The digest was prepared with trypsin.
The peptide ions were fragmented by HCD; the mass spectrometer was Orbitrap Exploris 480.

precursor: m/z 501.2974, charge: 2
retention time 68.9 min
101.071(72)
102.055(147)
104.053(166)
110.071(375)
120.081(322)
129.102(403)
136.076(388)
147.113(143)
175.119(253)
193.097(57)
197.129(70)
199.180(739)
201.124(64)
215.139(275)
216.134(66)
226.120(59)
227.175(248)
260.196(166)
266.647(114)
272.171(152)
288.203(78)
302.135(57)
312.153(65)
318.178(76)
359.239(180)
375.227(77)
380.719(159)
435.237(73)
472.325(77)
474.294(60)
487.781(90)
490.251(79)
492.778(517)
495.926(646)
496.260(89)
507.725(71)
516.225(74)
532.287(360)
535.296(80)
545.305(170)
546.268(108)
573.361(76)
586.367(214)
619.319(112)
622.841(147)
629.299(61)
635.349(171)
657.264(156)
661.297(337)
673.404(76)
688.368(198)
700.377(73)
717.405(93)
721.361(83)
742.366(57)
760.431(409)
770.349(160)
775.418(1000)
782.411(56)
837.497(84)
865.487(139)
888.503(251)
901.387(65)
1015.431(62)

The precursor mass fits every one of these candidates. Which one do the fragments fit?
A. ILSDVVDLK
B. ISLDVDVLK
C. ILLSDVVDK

Answer: A (ILSDVVDLK). Compare the matched b and y ions: 8 for A, 6 for B and 4 for C.

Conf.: near certain, 99%
What each peak is:
775.42: y7
199.18: a2
492.78: precursor-NH3++
129.10: y1-H2O
888.50: y8
227.18: b2
260.20: y2
147.11: y1
375.23: y3
573.36: y5
474.29: y4
302.14: int(SDV)